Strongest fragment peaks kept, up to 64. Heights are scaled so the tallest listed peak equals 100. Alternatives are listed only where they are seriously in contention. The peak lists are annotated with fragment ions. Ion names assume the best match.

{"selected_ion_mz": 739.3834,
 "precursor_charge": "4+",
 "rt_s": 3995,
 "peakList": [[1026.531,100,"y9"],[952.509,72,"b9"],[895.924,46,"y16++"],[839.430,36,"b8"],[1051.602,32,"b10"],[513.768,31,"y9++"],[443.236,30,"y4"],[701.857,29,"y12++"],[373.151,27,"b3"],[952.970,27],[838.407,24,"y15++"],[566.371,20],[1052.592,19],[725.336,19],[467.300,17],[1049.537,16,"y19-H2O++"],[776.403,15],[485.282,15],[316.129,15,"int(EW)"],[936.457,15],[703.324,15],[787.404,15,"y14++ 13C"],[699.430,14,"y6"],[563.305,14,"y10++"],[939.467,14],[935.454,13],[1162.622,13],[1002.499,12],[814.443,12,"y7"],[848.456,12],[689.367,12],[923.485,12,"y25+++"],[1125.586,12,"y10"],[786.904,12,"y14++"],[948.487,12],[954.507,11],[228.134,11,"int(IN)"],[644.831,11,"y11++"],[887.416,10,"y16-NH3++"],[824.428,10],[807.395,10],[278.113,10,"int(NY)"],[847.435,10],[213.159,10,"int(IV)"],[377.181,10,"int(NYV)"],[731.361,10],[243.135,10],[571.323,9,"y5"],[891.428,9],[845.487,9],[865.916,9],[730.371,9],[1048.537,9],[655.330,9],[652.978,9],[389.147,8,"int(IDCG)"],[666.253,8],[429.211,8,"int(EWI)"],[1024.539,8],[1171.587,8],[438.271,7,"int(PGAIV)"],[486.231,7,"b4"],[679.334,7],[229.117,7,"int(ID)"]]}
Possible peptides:
* GEWIKPGAIVIDCGINYVPDDKKPNGR (confidence 0.99)
Molecular formula: C132H208N36O39S | Monoisotopic mass: 2953.5120 Da | Error: -2.5 ppm | Explained intensity: 62% | Backbone bonds with an ion: 17 of 26 | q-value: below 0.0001 | Taxon: Homo sapiens | Neutral mass: 2953.504 Da

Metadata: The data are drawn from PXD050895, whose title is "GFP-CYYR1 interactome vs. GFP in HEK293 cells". Material from Homo sapiens was analysed. Proteins were proteolysed with trypsin. Mass spectrometer Q Exactive HF-X, fragmentation HCD.